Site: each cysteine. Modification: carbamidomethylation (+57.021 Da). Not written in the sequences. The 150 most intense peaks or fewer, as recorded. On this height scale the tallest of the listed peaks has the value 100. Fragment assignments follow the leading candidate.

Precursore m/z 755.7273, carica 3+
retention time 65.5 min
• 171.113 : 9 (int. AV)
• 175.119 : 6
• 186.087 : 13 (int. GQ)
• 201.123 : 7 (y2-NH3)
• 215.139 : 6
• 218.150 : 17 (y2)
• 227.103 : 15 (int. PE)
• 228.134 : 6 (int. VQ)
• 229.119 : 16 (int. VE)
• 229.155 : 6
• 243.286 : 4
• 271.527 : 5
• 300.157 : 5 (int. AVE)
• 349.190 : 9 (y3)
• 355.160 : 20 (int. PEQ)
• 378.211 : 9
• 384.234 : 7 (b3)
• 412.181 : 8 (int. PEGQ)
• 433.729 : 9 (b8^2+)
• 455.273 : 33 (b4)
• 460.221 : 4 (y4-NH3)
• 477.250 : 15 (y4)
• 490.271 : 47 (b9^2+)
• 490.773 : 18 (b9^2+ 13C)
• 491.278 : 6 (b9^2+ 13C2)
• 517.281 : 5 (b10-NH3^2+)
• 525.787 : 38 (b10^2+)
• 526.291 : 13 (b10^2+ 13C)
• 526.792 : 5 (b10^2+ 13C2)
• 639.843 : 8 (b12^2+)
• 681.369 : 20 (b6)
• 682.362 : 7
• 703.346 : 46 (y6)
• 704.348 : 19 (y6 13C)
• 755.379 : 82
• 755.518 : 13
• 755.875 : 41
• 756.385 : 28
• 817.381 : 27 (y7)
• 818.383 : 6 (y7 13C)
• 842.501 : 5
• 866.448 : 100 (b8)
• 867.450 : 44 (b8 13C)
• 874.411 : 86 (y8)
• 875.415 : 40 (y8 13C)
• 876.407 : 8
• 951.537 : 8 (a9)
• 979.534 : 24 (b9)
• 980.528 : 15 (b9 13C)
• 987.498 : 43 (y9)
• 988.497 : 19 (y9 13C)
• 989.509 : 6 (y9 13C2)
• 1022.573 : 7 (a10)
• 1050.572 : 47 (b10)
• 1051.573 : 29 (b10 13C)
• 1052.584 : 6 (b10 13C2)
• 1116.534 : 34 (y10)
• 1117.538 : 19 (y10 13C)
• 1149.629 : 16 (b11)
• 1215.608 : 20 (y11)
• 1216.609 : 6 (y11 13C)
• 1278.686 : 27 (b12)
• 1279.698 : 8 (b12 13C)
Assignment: RVQAPEGQLAVEIGNPEQMAK
Estimated probability: 99%
PTMs: none | Chemical formula: C96H161N29O32S | Precursor mass error: +0.8 ppm | Intensity explained: 83% | Source protein: Protein translocase subunit SecD (secD, A1B1X3) | Position in protein: 117-137 | Organism: Paracoccus denitrificans | Observed mass: 2264.160 Da

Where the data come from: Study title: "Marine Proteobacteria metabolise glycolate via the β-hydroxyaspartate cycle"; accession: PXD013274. The sample under study is from Paracoccus denitrificans PD1222. Recorded for this sample: strain: PD1222; material: cells; time: mid-exponential phase; extract: SDS lysate, tryptic peptides (SP3). Peptides were produced with trypsin as the protease. Data were collected on Q Exactive.